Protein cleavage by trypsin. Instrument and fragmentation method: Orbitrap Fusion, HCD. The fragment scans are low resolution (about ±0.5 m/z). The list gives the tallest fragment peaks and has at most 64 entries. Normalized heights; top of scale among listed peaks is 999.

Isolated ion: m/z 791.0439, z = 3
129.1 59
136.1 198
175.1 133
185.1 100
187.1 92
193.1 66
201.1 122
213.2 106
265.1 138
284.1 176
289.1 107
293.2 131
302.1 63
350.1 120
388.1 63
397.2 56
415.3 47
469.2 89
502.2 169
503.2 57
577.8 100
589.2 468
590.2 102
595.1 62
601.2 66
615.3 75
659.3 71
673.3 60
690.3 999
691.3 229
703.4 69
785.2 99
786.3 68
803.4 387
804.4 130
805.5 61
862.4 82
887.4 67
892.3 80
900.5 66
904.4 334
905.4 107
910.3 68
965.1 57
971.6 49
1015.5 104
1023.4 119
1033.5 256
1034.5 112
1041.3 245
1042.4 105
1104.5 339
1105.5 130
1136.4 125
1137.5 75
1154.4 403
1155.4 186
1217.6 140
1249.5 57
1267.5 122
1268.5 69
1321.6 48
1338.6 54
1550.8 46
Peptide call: YEGFGPN[+0.9840]GSMIIAETLTSNVNR (90%)
PTMs: deamidation on N7; Explained intensity: 81%; Bond coverage: 15 of 21; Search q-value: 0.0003; Order not shown by the fragments: Y1-E2, F4-S9
Ion assignments: 175.1 (y1), 289.1 (y2), 388.1 (y3), 502.2 (y4), 589.2 (y5), 690.3 (y6), 803.4 (y7), 904.4 (y8), 1033.5 (y9), 1104.5 (y10), 1217.6 (y11), 293.2 (b2), 350.1 (b3), 910.3 (b9), 1041.3 (b10), 1154.4 (b11), 577.8 (b11^2), 1267.5 (b12), 1338.6 (b13), 673.3 (y6-NH3), 887.4 (y8-NH3), 1015.5 (y9-H2O), 900.5 (y17-H2O^2), 892.3 (b9-H2O), 1023.4 (b10-H2O), 1136.4 (b11-H2O), 1249.5 (b12-H2O), 1321.6 (b13-NH3), 265.1 (a2), 469.2 (a4), 136.1 (Imm-Y), 503.2 (y4 iso1), 590.2 (y5 iso1), 691.3 (y6 iso1), 804.4 (y7 iso1), 905.4 (y8 iso1), 1034.5 (y9 iso1), 1042.4 (b10 iso1), 1105.5 (y10 iso1), 1137.5 (b11-H2O iso1), 1155.4 (b11 iso1), 1268.5 (b12 iso1)